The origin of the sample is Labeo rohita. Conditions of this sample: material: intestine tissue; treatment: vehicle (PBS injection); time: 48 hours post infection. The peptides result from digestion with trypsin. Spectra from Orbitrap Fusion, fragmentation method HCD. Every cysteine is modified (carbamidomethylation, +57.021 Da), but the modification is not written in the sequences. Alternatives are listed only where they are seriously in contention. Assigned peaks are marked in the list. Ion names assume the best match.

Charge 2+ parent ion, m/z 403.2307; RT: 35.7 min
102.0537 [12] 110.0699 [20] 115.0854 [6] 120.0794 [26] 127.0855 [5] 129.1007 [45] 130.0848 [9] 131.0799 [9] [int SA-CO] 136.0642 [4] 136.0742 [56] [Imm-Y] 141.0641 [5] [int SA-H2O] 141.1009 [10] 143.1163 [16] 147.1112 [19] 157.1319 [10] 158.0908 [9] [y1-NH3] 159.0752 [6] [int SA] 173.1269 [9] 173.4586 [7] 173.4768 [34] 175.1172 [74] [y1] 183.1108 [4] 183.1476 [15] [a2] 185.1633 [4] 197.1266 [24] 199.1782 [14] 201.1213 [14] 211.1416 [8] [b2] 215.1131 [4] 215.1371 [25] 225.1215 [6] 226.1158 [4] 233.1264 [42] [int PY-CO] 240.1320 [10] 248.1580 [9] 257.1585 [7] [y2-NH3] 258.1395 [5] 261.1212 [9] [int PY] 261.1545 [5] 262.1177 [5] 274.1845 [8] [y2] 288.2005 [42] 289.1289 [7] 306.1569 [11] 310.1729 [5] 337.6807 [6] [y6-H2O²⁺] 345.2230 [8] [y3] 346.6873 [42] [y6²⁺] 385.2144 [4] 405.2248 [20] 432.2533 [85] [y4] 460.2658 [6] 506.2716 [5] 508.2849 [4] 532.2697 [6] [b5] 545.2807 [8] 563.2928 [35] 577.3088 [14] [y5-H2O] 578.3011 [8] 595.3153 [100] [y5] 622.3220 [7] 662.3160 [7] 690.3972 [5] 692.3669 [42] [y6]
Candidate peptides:
1. IPYSAVR - 50%
2. LPYSAVR - 50%
The I/L forms fit the peaks equally well.
Observed mass: 804.447 Da